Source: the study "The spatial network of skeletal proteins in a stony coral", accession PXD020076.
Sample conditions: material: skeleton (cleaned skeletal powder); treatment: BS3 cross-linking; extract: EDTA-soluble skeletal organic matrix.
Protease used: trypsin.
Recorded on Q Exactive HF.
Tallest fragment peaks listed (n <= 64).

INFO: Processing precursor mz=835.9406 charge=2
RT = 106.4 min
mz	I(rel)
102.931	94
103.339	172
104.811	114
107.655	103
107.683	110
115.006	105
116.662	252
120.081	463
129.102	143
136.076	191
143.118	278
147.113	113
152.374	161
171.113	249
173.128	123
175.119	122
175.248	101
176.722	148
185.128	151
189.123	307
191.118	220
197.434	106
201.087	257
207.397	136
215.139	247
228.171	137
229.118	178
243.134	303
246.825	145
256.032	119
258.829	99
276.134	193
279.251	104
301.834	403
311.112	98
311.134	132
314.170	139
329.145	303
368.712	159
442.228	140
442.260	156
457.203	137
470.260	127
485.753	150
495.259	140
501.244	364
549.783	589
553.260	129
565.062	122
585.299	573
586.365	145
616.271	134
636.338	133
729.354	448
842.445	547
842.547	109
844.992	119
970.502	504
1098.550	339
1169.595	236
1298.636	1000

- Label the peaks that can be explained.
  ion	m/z
immonium F	120.081
y2-H2O+	171.113
y2+	189.123
a2+	191.118
b3+	276.134
QAE-H2O internal	311.134
AEL internal	314.170
QAE internal	329.145
QAEL internal	442.228
QQAE internal	457.203
DILQ internal	470.260
b6+	501.244
b7+	616.271
b8+	729.354
b9+	842.445
b10+	970.502
b11+	1098.550
b12+	1169.595
b13+	1298.636

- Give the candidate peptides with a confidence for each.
  AFGPGADILQQAELAVA
Match confidence: 99%

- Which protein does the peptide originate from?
  Transmembrane protease serine 9 (TMPRSS9, A0A2B4SA38), residues 729 to 745.